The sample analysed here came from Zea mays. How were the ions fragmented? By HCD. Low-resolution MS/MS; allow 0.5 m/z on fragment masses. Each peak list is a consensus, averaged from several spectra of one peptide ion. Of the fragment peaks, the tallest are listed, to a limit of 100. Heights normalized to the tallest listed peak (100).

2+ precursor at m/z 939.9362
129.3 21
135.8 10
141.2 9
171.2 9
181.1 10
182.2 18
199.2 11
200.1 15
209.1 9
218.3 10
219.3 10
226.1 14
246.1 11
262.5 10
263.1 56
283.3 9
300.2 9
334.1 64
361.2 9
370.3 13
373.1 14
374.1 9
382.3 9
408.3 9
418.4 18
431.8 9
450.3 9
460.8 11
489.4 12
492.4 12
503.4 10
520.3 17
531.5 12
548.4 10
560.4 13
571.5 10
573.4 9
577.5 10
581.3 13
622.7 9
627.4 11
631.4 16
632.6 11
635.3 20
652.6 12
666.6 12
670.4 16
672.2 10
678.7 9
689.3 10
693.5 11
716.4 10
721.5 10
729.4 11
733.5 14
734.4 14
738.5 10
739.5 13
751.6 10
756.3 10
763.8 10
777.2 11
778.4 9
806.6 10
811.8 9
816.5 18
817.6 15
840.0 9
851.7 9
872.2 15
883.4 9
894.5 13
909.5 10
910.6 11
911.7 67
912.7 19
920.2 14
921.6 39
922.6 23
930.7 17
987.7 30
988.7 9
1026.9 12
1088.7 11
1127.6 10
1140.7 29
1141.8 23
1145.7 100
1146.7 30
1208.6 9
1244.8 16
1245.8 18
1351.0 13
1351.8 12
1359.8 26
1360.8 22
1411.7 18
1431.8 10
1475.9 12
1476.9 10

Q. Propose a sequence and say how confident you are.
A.
1) DM[+15.9949]AWDVGTGNGQAAASLAK [very strong, 99%]

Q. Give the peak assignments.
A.
  218.3 y2
  263.1 b2
  334.1 b3
  418.4 y4
  489.4 y5
  520.3 b4
  560.4 y6
  573.4 y13++
  631.4 y7
  635.3 b5
  716.4 b6-H2O
  734.4 b6
  816.5 y9
  987.7 y11
  988.7 y11 isotope
  1088.7 y12
  1145.7 y13
  1146.7 y13 isotope
  1244.8 y14
  1359.8 y15
  1360.8 y15 isotope

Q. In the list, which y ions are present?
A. y2, y4, y5, y6, y7, y9, y11, y12, y13, y14 and y15.

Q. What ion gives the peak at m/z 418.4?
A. The signal at m/z 418.4 is annotated y4: the last 4 residues (SLAK), charge 1+.

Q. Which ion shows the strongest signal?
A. Ion y13 is the peak at m/z 1145.7: the last 13 residues (GTGNGQAAASLAK), charge 1+.